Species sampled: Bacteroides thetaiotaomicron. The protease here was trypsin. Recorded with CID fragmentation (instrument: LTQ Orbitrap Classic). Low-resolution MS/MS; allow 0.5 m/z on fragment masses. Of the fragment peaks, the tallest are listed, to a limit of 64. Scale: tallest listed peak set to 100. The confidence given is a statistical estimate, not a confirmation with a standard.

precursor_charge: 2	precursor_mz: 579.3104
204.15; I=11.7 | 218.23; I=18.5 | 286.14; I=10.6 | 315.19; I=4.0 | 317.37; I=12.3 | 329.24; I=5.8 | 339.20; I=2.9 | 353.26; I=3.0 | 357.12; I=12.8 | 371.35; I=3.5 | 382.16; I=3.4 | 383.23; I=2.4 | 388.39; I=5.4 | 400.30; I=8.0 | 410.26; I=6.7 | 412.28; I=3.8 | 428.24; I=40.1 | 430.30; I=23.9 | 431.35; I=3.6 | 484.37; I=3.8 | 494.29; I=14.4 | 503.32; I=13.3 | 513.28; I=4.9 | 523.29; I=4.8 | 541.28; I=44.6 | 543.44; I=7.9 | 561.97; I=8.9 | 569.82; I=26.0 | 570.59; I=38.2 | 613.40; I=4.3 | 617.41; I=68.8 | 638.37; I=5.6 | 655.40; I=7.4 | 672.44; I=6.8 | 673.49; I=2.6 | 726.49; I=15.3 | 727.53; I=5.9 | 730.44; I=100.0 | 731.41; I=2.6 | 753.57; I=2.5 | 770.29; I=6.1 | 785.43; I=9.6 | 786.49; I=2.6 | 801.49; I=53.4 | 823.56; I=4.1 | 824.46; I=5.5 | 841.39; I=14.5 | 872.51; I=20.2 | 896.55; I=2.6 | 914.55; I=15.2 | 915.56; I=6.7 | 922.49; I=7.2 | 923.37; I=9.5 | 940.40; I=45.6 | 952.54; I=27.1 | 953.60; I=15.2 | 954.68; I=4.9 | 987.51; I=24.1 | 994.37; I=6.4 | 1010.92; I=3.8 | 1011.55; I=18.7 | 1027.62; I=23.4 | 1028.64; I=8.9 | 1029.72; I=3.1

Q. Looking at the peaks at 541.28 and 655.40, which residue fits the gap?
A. Spacing 114.12 -> asparagine (N), residue mass 114.04.

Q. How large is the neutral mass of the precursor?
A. 1156.606 Da, the result of (m/z minus 1.00728) times 2.

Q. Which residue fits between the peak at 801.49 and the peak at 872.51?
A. Difference 71.02, in line with alanine (A) (residue mass 71.04).

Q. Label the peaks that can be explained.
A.
ion	m/z
y2 +AK	218.23
y3 +V	317.37
y4 +A	388.39
y5 +D	503.32
y6 +N	617.41
y7 +L	730.44
y8 +A	801.49
y9 +A	872.51
y10 +D	987.51
y10^2	494.29
b3 +GLD	286.14
b4 +A	357.12
b5 +A	428.24
b6 +L	541.28
b7 +N	655.40
b8 +D	770.29
b9 +A	841.39
b10 +V	940.40
b11 +A	1011.55
y4-17	371.35
b4-18	339.20
b5-18	410.26
b6-18	523.29
b7-17	638.37
b9-18	823.56
b9-17	824.46
b10-18	922.49
a4	329.24
a5	400.30
a6	513.28
prec-18^2	570.59
y7 13C	731.41

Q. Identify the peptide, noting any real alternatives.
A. GLDAALNDAVAK, 0.99

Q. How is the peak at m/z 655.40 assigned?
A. m/z 655.40: b7, the first 7 residues (GLDAALN), charge 1+.